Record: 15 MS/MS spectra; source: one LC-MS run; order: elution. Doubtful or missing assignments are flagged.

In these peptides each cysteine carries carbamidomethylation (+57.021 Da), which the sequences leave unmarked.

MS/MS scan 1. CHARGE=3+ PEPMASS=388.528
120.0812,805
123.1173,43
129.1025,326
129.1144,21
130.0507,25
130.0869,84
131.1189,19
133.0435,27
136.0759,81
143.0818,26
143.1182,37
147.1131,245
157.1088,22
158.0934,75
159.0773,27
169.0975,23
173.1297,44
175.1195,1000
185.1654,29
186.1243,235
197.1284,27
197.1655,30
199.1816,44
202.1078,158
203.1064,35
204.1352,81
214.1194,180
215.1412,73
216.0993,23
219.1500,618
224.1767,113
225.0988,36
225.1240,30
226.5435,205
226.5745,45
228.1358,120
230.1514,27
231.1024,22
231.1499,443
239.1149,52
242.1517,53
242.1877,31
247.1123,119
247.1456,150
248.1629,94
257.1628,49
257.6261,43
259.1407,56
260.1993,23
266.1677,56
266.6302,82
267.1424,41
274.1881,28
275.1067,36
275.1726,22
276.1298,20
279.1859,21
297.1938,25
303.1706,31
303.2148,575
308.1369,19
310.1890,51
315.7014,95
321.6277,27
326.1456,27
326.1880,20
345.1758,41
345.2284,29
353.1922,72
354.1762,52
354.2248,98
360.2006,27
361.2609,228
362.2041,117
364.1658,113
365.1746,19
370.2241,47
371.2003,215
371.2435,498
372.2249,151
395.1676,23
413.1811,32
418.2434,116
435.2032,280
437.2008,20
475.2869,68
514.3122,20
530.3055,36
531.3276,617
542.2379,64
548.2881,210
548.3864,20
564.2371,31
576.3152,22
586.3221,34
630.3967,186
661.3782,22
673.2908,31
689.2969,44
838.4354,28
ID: STHSFEINTK
Probability correct: 0.90
Annotated peaks:
147.1131 y1
248.1629 y2
362.2041 y3
475.2869 y4
838.4354 y7
326.1456 b3
413.1811 b4
689.2969 b6
129.1025 y1-H2O
130.0869 y1-NH3
230.1514 y2-H2O
345.1758 y3-NH3
586.3221 y5-H2O
308.1369 b3-H2O
395.1676 b4-H2O
542.2379 b5-H2O
120.0812 immonium F

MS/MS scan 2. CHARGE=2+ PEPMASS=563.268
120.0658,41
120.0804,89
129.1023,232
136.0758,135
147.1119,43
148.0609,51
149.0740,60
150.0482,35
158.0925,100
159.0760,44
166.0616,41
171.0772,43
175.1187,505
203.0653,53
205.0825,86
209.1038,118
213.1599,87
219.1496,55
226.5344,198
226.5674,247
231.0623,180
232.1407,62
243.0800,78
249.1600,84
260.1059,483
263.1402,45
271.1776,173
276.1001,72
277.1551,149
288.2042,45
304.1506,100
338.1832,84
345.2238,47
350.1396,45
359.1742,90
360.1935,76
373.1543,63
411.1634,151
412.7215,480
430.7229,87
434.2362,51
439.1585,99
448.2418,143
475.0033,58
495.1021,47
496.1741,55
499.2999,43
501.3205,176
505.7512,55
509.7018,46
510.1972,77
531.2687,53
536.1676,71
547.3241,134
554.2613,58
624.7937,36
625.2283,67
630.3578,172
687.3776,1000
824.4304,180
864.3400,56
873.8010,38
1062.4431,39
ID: DDAHGEGVLGR
Probability correct: 0.99
Annotated peaks:
175.1187 y1
232.1407 y2
345.2238 y3
501.3205 y5
630.3578 y6
687.3776 y7
824.4304 y8
412.7215 y8^2
448.2418 y9^2
505.7512 y10^2
231.0623 b2
439.1585 b4
496.1741 b5
625.2283 b6
158.0925 y1-NH3
203.0653 a2
411.1634 a4
554.2613 p-H2O^2
209.1038 internal AH
213.1599 internal VL

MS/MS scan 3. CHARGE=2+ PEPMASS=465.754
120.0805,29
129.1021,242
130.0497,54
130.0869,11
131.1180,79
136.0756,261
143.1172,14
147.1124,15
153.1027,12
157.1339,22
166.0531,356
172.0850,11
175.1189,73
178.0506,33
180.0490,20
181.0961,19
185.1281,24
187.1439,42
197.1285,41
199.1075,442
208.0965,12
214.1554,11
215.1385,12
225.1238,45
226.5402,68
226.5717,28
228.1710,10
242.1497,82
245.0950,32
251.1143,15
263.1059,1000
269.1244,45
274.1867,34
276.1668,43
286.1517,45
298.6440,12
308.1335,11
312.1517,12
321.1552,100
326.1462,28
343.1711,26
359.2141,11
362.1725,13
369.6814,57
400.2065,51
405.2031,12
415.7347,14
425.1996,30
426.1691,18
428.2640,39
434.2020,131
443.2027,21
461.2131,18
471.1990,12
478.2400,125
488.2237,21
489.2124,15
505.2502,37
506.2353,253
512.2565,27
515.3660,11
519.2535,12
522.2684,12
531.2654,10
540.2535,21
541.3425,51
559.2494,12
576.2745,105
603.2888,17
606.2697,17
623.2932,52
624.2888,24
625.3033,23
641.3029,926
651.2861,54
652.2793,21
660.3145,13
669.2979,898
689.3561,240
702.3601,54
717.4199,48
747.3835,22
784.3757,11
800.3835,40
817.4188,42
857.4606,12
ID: IQIGNETR
Probability correct: 0.90
Annotated peaks:
175.1189 y1
276.1668 y2
519.2535 y4
576.2745 y5
689.3561 y6
817.4188 y7
242.1497 b2
559.2494 y5-NH3
800.3835 y7-NH3
400.2065 y7-H2O^2
225.1238 b2-NH3
214.1554 a2

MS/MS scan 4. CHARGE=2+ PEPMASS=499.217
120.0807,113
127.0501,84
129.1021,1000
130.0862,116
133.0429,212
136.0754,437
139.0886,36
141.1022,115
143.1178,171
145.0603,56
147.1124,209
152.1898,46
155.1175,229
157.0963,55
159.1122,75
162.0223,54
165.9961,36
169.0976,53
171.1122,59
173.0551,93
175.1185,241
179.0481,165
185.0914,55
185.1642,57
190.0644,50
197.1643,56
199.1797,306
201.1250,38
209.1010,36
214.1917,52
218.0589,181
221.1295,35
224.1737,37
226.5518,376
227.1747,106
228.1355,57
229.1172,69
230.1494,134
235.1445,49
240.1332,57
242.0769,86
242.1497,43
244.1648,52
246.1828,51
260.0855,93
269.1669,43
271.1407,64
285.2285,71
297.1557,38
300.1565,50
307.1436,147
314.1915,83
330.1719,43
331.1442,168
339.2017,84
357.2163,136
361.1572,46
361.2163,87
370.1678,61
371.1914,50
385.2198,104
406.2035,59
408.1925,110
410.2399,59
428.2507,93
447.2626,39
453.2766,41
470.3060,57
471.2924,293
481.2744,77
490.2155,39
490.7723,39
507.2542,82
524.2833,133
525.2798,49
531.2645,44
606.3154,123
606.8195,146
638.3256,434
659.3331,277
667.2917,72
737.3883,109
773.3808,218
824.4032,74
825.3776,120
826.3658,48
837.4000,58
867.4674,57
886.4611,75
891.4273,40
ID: CGLCVTKC
Probability correct: 0.90
Annotated peaks:
179.0481 y1
307.1436 y2
408.1925 y3
507.2542 y4
667.2917 y5
837.4000 y7
218.0589 b2
331.1442 b3
133.0429 a1
190.0644 a2
490.2155 p-H2O^2

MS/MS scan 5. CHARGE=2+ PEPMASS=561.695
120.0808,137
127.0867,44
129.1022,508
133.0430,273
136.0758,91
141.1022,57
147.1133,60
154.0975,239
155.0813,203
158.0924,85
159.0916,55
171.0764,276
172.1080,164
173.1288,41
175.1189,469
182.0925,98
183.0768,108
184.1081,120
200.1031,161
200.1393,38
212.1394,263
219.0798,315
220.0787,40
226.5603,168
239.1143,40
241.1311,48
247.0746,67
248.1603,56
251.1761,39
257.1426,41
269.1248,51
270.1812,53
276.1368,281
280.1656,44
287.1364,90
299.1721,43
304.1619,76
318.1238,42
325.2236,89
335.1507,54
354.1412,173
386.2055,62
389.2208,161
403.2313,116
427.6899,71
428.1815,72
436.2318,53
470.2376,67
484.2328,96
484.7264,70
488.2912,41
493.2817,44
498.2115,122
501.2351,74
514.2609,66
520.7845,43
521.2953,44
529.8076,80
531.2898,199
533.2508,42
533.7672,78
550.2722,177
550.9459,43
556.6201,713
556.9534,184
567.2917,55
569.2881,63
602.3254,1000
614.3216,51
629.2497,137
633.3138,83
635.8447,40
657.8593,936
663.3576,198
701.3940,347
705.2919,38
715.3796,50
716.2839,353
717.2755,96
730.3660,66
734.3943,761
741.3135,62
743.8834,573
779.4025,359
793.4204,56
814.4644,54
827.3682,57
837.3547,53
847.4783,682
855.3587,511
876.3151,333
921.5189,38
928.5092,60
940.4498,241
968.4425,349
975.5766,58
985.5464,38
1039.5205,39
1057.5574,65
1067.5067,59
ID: DMCSMYCR
Probability correct: 0.90
Annotated peaks:
175.1189 y1
335.1507 y2
498.2115 y3
629.2497 y4
716.2839 y5
876.3151 y6
247.0746 b2
158.0924 y1-NH3
318.1238 y2-NH3
219.0798 a2
133.0430 immonium C(cam)
136.0758 immonium Y

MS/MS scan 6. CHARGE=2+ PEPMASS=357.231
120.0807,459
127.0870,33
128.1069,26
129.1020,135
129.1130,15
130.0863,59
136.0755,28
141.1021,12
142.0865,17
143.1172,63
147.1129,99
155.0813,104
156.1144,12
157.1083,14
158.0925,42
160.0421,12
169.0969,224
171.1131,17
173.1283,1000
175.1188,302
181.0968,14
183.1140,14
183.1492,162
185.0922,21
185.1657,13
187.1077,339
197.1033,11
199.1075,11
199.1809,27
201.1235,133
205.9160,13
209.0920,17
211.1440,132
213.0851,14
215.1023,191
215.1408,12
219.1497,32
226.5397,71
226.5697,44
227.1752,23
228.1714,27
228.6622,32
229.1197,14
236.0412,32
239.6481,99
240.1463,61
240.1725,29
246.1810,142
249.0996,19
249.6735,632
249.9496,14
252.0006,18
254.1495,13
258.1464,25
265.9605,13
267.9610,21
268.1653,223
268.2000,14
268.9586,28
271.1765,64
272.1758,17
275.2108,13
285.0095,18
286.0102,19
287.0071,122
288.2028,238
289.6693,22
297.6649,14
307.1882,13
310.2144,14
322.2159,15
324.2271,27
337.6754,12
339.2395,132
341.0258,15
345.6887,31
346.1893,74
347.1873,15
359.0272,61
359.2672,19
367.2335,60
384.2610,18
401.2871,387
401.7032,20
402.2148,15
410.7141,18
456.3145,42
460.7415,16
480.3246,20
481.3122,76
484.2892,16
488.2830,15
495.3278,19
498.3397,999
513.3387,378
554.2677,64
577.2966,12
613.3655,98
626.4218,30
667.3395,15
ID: SLGPLVK
Probability correct: 0.90
Annotated peaks:
147.1129 y1
246.1810 y2
359.2672 y3
456.3145 y4
228.6622 y4^2
513.3387 y5
626.4218 y6
201.1235 b2
258.1464 b3
129.1020 y1-H2O
130.0863 y1-NH3
228.1714 y2-H2O
183.1140 b2-H2O
173.1283 a2
268.1653 internal LGP
310.2144 internal PLV
367.2335 internal GPLV

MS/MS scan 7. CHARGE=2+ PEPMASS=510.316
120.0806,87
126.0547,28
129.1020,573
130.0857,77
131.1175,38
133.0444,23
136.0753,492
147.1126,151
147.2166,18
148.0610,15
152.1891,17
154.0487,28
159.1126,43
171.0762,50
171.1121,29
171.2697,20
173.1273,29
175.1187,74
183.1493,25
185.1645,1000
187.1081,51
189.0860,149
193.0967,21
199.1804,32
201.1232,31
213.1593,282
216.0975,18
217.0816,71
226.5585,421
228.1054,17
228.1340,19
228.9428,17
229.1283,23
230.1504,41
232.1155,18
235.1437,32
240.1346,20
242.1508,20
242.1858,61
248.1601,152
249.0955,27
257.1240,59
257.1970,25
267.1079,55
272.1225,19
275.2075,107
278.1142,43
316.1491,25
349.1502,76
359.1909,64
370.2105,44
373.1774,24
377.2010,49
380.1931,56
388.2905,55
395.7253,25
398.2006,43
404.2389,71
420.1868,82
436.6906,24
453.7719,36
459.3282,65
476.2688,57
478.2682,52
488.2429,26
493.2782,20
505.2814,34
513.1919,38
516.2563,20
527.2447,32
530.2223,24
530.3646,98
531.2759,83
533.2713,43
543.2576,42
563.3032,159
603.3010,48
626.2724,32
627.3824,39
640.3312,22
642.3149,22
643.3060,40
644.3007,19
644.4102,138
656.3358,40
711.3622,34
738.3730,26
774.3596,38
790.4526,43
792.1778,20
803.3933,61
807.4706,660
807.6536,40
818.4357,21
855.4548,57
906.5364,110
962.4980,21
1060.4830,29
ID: LVYNAALKK
Probability correct: 0.50
Competing matches: LVYNAAIKK (0.50)
Leucine and isoleucine cannot be told apart here.
Annotated peaks for the leading candidate:
147.1126 y1
275.2075 y2
388.2905 y3
459.3282 y4
530.3646 y5
644.4102 y6
807.4706 y7
404.2389 y7^2
906.5364 y8
453.7719 y8^2
213.1593 b2
129.1020 y1-H2O
130.0857 y1-NH3
257.1970 y2-H2O
627.3824 y6-NH3
395.7253 y7-NH3^2
185.1645 a2
242.1858 internal LK
257.1240 internal NAA
278.1142 internal YN
349.1502 internal YNA
370.2105 internal NAAL
420.1868 internal YNAA
136.0753 immonium Y

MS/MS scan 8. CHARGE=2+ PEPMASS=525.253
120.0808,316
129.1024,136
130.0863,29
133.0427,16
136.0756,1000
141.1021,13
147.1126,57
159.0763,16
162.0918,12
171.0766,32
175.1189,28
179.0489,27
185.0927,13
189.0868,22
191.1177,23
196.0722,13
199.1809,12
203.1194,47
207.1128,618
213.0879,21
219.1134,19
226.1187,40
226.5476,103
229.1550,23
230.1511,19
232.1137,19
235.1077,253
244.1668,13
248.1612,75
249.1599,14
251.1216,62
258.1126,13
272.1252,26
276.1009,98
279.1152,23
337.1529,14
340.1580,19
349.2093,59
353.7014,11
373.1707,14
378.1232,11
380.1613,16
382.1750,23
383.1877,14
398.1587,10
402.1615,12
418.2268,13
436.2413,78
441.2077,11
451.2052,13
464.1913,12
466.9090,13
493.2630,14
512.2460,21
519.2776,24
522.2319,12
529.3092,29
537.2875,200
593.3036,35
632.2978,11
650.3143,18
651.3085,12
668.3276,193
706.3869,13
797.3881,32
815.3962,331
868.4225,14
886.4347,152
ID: YAFMTSTTK
Probability correct: 0.99
Annotated peaks:
147.1126 y1
248.1612 y2
349.2093 y3
436.2413 y4
537.2875 y5
668.3276 y6
815.3962 y7
886.4347 y8
235.1077 b2
382.1750 b3
129.1024 y1-H2O
130.0863 y1-NH3
230.1511 y2-H2O
418.2268 y4-H2O
519.2776 y5-H2O
650.3143 y6-H2O
797.3881 y7-H2O
868.4225 y8-H2O
207.1128 a2
171.0766 internal TS-H2O
189.0868 internal TS
191.1177 internal AF-CO
219.1134 internal AF
251.1216 internal FM-CO
279.1152 internal FM
380.1613 internal FMT
120.0808 immonium F
136.0756 immonium Y

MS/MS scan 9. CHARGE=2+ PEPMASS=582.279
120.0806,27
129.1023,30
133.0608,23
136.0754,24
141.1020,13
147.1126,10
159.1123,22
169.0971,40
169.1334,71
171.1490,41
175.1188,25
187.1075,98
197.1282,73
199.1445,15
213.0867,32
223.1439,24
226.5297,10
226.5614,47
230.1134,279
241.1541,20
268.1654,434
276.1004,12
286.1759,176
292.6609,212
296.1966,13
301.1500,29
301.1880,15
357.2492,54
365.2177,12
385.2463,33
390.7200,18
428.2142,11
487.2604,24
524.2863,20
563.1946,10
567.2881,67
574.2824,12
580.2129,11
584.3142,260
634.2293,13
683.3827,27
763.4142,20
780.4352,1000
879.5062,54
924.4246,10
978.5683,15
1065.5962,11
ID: IANCYAAVAPN
Probability correct: 0.45
Competing matches: anything else (0.55)
Annotated peaks:
133.0608 y1
230.1134 y2
301.1500 y3
213.0867 y2-NH3
136.0754 immonium Y

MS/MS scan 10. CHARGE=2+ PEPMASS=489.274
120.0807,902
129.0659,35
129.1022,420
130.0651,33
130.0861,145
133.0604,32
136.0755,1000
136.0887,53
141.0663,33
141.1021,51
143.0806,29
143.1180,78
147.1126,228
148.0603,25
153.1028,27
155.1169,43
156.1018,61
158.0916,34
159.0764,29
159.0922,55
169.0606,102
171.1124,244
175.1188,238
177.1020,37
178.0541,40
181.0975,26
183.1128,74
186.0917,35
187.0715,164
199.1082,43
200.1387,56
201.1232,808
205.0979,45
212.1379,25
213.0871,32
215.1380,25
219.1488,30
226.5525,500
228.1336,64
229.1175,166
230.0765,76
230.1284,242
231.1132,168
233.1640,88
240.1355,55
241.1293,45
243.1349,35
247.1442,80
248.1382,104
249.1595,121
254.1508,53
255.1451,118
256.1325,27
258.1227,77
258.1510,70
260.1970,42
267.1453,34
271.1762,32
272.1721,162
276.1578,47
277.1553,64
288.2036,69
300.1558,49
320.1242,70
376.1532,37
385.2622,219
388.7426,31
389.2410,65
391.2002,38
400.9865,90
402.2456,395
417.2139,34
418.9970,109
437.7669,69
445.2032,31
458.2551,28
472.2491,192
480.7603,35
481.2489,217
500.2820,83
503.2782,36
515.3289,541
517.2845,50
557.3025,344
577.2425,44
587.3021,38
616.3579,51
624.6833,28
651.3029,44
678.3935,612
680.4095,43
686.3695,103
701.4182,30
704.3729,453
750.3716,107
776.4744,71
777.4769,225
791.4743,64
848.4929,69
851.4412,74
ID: EGLYINIR
Probability correct: 0.99
Annotated peaks:
175.1188 y1
288.2036 y2
402.2456 y3
515.3289 y4
678.3935 y5
791.4743 y6
848.4929 y7
187.0715 b2
300.1558 b3
158.0916 y1-NH3
271.1762 y2-NH3
169.0606 b2-H2O
445.2032 b4-H2O
159.0764 a2
480.7603 p-NH3^2
391.2002 internal YIN
136.0755 immonium Y

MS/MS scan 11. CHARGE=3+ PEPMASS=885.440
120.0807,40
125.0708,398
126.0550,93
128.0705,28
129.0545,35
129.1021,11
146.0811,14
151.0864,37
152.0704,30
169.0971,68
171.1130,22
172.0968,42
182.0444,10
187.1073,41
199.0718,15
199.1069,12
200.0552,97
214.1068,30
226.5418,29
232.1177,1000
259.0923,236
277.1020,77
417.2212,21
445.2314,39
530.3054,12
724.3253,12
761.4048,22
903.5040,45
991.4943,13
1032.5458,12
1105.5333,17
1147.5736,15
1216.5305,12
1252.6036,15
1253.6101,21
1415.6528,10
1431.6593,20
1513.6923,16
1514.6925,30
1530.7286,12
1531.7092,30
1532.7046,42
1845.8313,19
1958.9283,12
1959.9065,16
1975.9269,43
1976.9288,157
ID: KSNITLSDFAGGSGTADEPYLIGNAR
Probability correct: 0.60
Competing matches: anything else (0.40)
Annotated peaks:
417.2212 y4
530.3054 y5
903.5040 y8
1032.5458 y9
1147.5736 y10
199.1069 b2-NH3
120.0807 immonium F

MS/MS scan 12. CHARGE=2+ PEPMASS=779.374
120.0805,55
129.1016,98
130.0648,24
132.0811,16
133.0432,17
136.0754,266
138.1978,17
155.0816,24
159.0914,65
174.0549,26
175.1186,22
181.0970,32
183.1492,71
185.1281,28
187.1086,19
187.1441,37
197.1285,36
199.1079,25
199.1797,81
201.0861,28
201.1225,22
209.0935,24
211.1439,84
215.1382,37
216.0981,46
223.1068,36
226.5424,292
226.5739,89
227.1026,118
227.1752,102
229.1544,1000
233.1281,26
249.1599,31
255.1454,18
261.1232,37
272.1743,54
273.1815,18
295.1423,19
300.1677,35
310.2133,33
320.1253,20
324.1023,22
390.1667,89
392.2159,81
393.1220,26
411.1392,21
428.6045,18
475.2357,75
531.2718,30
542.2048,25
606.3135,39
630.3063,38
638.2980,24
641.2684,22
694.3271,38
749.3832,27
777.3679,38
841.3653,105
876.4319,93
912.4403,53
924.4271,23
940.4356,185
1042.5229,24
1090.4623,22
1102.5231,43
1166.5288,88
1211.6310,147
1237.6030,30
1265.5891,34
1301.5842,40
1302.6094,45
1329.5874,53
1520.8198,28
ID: WLEQHM[+15.9949]VPEYPL
Probability correct: 0.99
Annotated peaks:
229.1544 y2
392.2159 y3
300.1677 b2
694.3271 b5
841.3653 b6
940.4356 b7
1166.5288 b9
1329.5874 b10
211.1439 y2-H2O
777.3679 b6-CH4SO
876.4319 b7-CH4SO
1102.5231 b9-CH4SO
1265.5891 b10-CH4SO
272.1743 a2
912.4403 a7
197.1285 internal VP
199.1079 internal PE-CO
209.0935 internal PE-H2O
227.1026 internal PE
233.1281 internal YP-CO
261.1232 internal YP
390.1667 internal PEY
542.2048 internal EQHM[+15.9949]
136.0754 immonium Y
159.0914 immonium W

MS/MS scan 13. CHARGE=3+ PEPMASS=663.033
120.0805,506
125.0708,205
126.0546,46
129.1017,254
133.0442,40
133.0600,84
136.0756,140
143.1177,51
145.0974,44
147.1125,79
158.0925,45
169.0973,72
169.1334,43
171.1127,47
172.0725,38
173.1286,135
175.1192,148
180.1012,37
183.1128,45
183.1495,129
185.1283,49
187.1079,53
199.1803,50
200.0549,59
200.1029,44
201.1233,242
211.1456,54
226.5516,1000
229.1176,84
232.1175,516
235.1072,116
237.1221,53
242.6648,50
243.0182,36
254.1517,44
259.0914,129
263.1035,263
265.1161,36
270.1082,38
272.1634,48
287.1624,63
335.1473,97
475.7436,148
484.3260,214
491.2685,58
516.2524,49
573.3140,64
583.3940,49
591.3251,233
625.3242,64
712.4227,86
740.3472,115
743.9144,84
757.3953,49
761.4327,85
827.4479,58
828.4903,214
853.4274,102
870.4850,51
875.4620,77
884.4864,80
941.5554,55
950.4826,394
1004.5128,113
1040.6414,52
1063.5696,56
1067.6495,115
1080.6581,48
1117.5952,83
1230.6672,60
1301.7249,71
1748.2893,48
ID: LSELDKALLENGIW[+15.9949]ITR
Probability correct: 0.70
Competing matches: anything else (0.30)
Annotated peaks:
175.1192 y1
591.3251 y4
761.4327 y6
875.4620 y7
1004.5128 y8
1117.5952 y9
1230.6672 y10
1301.7249 y11
201.1233 b2
757.3953 b7
870.4850 b8
158.0925 y1-NH3
573.3140 y4-H2O
287.1624 y4-H2O^2
183.1128 b2-H2O
173.1286 a2

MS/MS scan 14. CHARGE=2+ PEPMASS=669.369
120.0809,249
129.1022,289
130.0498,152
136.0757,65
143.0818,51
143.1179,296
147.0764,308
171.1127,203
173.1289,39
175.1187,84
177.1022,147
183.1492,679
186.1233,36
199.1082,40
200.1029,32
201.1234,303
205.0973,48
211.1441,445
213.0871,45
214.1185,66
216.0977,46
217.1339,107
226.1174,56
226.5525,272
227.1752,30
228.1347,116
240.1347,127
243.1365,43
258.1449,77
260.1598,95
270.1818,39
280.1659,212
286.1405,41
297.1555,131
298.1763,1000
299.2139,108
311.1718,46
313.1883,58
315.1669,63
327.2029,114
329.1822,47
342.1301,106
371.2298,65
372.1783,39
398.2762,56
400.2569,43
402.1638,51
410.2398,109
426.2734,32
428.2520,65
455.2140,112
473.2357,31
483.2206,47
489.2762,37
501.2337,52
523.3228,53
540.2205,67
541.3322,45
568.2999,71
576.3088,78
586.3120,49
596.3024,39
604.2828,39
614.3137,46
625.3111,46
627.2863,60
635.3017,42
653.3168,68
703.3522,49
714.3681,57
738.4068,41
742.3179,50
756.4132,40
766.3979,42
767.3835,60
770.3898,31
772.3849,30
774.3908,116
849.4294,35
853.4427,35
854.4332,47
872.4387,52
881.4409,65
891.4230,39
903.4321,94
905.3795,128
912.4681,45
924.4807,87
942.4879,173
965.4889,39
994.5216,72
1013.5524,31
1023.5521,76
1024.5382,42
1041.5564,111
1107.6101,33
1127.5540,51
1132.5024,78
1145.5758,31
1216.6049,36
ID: LGGVVPTPDEILQ
Probability correct: 0.99
Annotated peaks:
147.0764 y1
260.1598 y2
714.3681 y6
912.4681 y8
171.1127 b2
228.1347 b3
327.2029 b4
426.2734 b5
523.3228 b6
965.4889 b10
130.0498 y1-NH3
243.1365 y2-NH3
143.1179 a2
398.2762 a5

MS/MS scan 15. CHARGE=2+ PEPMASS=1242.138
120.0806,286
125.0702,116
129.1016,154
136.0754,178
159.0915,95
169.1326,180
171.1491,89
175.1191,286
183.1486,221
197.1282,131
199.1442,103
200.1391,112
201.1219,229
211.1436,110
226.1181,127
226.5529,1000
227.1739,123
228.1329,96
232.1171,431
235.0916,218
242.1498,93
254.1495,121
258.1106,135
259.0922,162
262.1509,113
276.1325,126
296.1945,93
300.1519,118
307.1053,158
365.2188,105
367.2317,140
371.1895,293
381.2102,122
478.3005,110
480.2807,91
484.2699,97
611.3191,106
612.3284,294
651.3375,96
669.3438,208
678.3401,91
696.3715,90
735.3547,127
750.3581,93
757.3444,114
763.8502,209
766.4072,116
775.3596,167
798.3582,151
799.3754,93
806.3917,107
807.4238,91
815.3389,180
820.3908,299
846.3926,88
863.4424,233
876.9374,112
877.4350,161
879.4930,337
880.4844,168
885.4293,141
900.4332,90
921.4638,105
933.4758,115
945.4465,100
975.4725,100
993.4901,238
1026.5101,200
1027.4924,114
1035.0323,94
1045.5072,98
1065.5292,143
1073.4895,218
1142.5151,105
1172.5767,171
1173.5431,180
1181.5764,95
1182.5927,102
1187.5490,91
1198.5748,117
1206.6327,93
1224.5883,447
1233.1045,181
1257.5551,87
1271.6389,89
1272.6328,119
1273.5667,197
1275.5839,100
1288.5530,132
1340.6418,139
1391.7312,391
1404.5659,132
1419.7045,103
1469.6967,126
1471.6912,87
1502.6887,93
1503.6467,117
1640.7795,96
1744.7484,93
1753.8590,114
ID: LDAALQGPLPTQGGVEEFQVVVTD
Probability correct: 0.75
Competing matches: anything else (0.25)
Annotated peaks:
235.0916 y2
807.4238 y7
1065.5292 y9
300.1519 b3
371.1895 b4
484.2699 b5
612.3284 b6
669.3438 b7
766.4072 b8
879.4930 b9
651.3375 b7-H2O
201.1219 a2
1233.1045 p-H2O^2
120.0806 immonium F

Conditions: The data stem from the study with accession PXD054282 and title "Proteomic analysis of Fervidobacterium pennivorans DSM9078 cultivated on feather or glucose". Taxon: Fervidobacterium pennivorans DSM 9078. The study asks which enzymes the thermophilic anaerobe Fervidobacterium pennivorans DSM 9078 uses to degrade chicken feather keratin. Cells were grown with feather or glucose as the sole carbon source, and both the cellular proteome and the exoproteome were analysed by label-free shotgun proteomics. Experimental condition: strain: DSM 9078; genome: CP003260. Protease: trypsin. The instrument in this experiment was Orbitrap Exploris 480.